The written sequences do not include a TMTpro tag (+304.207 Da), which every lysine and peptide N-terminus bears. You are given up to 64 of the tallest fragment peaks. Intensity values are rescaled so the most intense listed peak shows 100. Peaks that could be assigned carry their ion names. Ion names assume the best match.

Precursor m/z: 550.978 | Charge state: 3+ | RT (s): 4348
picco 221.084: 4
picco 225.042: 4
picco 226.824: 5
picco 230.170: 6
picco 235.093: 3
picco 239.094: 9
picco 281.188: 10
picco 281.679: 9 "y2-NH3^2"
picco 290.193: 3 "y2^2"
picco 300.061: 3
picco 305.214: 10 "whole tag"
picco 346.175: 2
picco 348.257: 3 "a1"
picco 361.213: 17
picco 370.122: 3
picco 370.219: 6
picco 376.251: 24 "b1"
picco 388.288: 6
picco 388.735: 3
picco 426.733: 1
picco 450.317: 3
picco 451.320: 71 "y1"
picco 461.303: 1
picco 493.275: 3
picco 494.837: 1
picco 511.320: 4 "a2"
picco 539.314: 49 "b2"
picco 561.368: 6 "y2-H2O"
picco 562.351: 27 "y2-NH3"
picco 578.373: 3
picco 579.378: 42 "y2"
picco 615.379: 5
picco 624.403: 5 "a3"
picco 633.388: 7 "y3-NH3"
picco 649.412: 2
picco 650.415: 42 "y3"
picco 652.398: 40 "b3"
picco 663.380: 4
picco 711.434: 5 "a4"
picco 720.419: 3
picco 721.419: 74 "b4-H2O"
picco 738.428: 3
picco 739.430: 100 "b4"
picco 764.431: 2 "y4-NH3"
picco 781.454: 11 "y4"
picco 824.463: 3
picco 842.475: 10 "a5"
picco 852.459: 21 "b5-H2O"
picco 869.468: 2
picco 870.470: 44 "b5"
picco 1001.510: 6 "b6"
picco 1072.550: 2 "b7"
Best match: AYLSMMAQK
Match confidence: 99%
Formula: C61[13C]14H125N13[15N]4O19S2 | Explained intensity: 84% | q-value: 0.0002 | Neutral mass: 1649.912 Da | Order taken from the database: none

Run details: The peptides come from proteins digested with trypsin. Measured on Orbitrap Fusion Lumos.